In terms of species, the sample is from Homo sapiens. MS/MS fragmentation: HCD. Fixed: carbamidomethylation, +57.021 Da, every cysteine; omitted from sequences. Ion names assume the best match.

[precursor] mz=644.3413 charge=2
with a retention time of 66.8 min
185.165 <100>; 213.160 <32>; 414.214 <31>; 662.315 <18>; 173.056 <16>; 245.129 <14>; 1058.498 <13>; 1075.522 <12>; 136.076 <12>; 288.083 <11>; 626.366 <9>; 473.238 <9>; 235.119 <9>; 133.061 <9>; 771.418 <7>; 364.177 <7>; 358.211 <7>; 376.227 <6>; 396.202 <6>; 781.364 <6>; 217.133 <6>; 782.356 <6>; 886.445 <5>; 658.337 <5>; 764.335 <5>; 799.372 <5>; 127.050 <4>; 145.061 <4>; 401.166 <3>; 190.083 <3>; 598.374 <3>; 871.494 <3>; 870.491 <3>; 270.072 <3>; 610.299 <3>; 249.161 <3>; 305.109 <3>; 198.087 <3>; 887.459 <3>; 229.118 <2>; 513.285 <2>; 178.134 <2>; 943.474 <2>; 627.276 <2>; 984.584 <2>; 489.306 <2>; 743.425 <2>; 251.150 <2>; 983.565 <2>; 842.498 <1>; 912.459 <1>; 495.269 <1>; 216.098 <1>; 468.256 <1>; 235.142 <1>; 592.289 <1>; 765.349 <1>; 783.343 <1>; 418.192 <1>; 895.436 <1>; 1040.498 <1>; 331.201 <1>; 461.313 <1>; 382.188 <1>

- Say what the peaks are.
  133.061 = y1 | 136.076 = imm(Y) | 173.056 = y2-NH3 | 185.165 = a2 | 190.083 = y2 | 213.160 = b2 | 217.133 = int(PF-CO) | 229.118 = int(ID) | 235.119 = int(HP) | 245.129 = int(PF) | 251.150 = int(IH) | 288.083 = y3-NH3 | 305.109 = y3 | 358.211 = b3-H2O | 376.227 = b3 | 382.188 = int(HPF) | 401.166 = y4-NH3 | 414.214 = int(YIH) | 418.192 = y4 | 461.313 = a4 | 473.238 = int(PFID) | 489.306 = b4 | 495.269 = int(IHPF) | 513.285 = int(VYIH) | 598.374 = a5 | 626.366 = b5 | 662.315 = y6 | 781.364 = y7-H2O | 799.372 = y7 | 842.498 = a7 | 870.491 = b7 | 871.494 = b7 13C | 895.436 = y8-NH3 | 912.459 = y8 | 983.565 = b8 | 1058.498 = y9-NH3 | 1075.522 = y9

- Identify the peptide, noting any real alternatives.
  LVYIHPFIDGN
Assignment confidence: 0.99